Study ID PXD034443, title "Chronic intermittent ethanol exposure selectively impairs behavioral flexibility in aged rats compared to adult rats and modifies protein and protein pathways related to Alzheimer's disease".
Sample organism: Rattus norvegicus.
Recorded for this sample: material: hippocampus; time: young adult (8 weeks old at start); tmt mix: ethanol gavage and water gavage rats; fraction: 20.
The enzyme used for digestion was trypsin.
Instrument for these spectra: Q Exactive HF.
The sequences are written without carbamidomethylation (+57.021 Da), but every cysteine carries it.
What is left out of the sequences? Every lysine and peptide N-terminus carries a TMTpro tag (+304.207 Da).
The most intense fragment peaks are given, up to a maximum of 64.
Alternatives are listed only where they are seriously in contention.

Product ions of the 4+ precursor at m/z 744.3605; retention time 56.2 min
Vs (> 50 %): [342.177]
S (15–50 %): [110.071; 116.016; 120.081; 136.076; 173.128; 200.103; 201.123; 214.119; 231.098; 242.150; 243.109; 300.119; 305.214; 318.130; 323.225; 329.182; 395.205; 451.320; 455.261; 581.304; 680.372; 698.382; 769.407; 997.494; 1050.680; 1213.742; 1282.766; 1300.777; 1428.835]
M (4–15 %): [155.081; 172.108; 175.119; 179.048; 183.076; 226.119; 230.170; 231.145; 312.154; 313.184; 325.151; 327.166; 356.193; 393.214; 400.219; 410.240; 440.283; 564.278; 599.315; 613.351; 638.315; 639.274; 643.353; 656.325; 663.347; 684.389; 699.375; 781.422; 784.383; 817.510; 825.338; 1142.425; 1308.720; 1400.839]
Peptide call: KVVDYSQFQESDDADEDYGR
Estimated probability: 90%
Modifications: only the fixed ones | Molecular formula: C116[13C]14H194N28[15N]4O47 | Calculated monoisotopic mass: 2973.4125 Da | Precursor error: +0.1 ppm | Share of listed intensity explained: 23% | Measured neutral mass: 2973.413 Da | Stretches of unproven order: K1-D4, F8-E10, S11-D13, A14-D15, E16-D17, Y18-G19
Fragment ions:
120.081 immonium F
136.076 immonium Y
175.119 y1
305.214 intact tag
395.205 y3
639.274 y5
825.338 y7
1050.680 b4
1142.425 y10
1213.742 b5
1282.766 b6-H2O
1300.777 b6
1400.839 a7
1428.835 b7